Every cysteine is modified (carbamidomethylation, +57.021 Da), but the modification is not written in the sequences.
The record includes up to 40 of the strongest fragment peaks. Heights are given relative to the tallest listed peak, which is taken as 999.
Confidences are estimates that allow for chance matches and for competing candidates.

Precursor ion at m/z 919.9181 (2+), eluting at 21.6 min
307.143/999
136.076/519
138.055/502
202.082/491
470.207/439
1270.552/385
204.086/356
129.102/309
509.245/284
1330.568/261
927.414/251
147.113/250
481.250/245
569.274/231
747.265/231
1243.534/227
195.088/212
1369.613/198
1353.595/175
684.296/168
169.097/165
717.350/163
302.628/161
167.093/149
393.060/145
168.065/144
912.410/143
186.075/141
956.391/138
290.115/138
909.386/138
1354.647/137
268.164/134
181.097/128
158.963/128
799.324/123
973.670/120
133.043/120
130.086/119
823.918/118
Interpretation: SNIGHSTTELDDVYCK
Confidence in the match: 0.99
Modified residues: only the fixed ones
Molecular formula: C76H119N21O30S
Monoisotopic mass: 1837.8152 Da
Share of listed intensity explained: 66%
Bond coverage: 10 of 15
Protein match: Serine/threonine protein kinase VPS15, putative (PF3D7_0823000, Q8IB64)
Location: 7-22
Species: Plasmodium falciparum
Residues the ladder does not order: S1-N2, I3-H5, T7-E9
Fragment ions: 307.143 -> y2 | 136.076 -> immonium Y | 202.082 -> b2 | 470.207 -> y3 | 1270.552 -> b12 | 129.102 -> y1-H2O | 509.245 -> b5 | 1330.568 -> y11 | 927.414 -> b9 | 147.113 -> y1 | 481.250 -> a5 | 569.274 -> y4 | 1243.534 -> y10 | 195.088 -> int(GH) | 1369.613 -> b13 | 684.296 -> y5 | 167.093 -> int(GH-CO) | 912.410 -> y7 | 290.115 -> y2-NH3 | 799.324 -> y6 | 133.043 -> immonium C(cam) | 130.086 -> y1-NH3

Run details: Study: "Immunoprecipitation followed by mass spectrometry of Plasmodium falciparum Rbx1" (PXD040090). Sampled organism(s): Plasmodium falciparum 3D7. The sample: treatment: Myc-Trap immunoprecipitation; extract: anti-Myc immunoprecipitate eluate. Cleaved with trypsin. Measured on Q Exactive HF (HCD).